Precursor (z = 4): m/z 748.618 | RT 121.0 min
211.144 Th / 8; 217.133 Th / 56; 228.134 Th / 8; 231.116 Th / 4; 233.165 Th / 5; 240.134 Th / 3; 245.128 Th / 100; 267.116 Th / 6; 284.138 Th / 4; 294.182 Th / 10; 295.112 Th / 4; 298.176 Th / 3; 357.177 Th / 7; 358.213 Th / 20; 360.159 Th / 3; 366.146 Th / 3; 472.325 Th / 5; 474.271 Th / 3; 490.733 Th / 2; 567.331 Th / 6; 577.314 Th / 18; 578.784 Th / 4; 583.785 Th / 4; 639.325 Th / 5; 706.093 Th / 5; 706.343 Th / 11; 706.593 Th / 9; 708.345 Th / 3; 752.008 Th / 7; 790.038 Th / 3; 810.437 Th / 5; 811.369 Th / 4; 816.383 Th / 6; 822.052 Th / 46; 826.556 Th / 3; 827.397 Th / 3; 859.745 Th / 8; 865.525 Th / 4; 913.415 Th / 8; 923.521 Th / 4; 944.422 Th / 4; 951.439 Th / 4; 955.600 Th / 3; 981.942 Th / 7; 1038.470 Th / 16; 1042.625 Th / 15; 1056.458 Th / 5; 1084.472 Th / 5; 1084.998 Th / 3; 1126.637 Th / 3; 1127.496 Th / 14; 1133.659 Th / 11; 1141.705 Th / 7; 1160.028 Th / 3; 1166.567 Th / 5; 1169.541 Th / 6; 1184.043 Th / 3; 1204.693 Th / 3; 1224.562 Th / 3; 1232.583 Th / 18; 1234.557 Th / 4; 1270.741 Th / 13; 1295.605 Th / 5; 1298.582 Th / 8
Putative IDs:
1) AVPFIPISGFHGDNMLEKSENMPWFK	99%
Elemental formula: C139H203N33O37S2
Explained intensity: 39%
Bonds covered: 15 of 25
Precursor neutral mass: 2990.443 Da
Order not shown by the fragments: A1-V2, P3-F4, S8-F10, G12-D13, N14-L16, E20-N21, P23-W24, F25-K26
Fragment annotation: 294.18 [y2]; 577.31 [y4]; 708.35 [y5]; 951.44 [y7]; 1038.47 [y8]; 1166.57 [y9]; 583.79 [y9^2+]; 1295.61 [y10]; 827.40 [y13^2+]; 913.42 [y15^2+]; 981.94 [y16^2+]; 1127.50 [y19^2+]; 752.01 [y19^3+]; 1184.04 [y20^2+]; 1232.58 [y21^2+]; 822.05 [y21^3+]; 859.75 [y22^3+]; 706.09 [y24^4+]; 298.18 [internal PIS]; 358.21 [internal PFI]; 639.33 [internal PISGFH]; 706.34 [y24^4+ isotope]; 706.59 [y24^4+ 2nd isotope]

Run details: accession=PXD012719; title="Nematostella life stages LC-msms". Material from Nematostella vectensis was analysed. The digest was prepared with trypsin. These are HCD spectra acquired on Q Exactive.